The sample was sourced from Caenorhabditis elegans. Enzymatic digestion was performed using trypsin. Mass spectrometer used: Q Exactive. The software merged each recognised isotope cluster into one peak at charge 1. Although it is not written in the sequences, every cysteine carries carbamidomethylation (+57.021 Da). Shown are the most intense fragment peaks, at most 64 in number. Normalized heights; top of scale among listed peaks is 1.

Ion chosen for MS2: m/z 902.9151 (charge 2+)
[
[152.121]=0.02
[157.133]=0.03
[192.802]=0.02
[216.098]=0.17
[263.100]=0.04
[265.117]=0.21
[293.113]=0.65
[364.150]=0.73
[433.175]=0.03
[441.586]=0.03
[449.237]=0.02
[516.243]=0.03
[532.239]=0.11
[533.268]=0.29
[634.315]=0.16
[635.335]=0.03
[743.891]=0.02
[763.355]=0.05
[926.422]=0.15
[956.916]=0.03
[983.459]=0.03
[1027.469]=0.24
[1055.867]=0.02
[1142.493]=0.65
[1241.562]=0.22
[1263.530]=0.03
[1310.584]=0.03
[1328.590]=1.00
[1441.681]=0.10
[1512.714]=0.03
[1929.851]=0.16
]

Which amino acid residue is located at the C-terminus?
R, that is, arginine.

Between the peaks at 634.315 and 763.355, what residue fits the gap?
The spacing of 129.040 matches glutamate (E), whose residue mass is 129.043.

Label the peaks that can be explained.
533.268 y5
634.315 y6 +T
763.355 y7 +E
926.422 y8 +Y
1027.469 y9 +T
1142.493 y10 +D
1241.562 y11 +V
1328.590 y12 +S
1441.681 y13 +I
1512.714 y14 +A
293.113 b2 +YE
364.150 b3 +A
516.243 y5-NH3
1310.584 y12-H2O
265.117 a2

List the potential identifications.
* YEAISVDTYETPSSSR	confident

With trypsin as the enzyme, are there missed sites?
No site was missed.

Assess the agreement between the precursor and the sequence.
theoretical_mz=902.9154; error=-0.4 ppm.